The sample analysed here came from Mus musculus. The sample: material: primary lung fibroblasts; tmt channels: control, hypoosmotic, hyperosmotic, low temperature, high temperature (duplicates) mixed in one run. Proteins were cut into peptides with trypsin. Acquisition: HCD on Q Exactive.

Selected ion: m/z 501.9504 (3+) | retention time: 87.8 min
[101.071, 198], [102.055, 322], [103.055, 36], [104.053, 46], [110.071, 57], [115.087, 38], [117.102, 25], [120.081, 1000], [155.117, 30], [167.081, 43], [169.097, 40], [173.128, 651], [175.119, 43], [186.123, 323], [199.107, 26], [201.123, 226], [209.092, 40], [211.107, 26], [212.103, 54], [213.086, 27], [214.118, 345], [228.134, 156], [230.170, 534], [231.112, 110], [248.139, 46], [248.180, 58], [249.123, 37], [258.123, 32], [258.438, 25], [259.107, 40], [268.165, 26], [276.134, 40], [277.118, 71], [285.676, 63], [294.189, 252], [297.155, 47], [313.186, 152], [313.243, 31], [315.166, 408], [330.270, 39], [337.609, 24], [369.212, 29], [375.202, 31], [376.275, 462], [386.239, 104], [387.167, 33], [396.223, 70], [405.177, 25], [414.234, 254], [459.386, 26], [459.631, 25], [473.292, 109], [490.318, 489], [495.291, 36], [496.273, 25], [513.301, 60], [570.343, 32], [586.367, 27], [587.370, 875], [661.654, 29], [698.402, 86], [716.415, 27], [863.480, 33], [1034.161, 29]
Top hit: TVNVVQFEPNK(tmt)
Reliability: 0.99
Other contenders: nothing close
Modified residues: a TMT 6/10/11-plex tag on K11 | Molecular formula: C65[13C]4H111N16[15N]O20 | Calculated monoisotopic mass: 1502.8296 Da | Mass error: -0.1 ppm | Explained intensity: 89% | Cleavages seen: 9 of 10 | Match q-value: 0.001 | From protein: Glycine--tRNA ligase (Gars1, Q9CZD3) | Location: 481-491 | Measured neutral mass: 1502.829 Da | Order not fixed by the main ion series: T1-V2
Identified fragments: 101.07: imm(Q) | 102.06: imm(E) | 120.08: imm(F) | 173.13: a2 | 186.12: internal VN-CO | 201.12: b2 | 212.10: internal PN | 214.12: internal VN | 228.13: internal VQ | 230.17: intact tag | 248.14: internal QF-CO | 249.12: internal FE-CO | 259.11: internal FE-H2O | 276.13: internal QF | 277.12: internal FE | 285.68: y3-NH3(2+) | 294.19: y3(2+) | 297.16: b3-H2O | 313.19: internal VNV | 315.17: b3 | 375.20: internal VQF | 376.28: y1 | 386.24: a4 | 387.17: internal QFE-H2O | 396.22: b4-H2O | 405.18: internal QFE | 414.23: b4 | 473.29: y2-NH3 | 490.32: y2 | 495.29: b5-H2O | 496.27: y6(2+) | 513.30: b5 | 570.34: y3-NH3 | 587.37: y3 | 698.40: y4-H2O | 716.42: y4 | 863.48: y5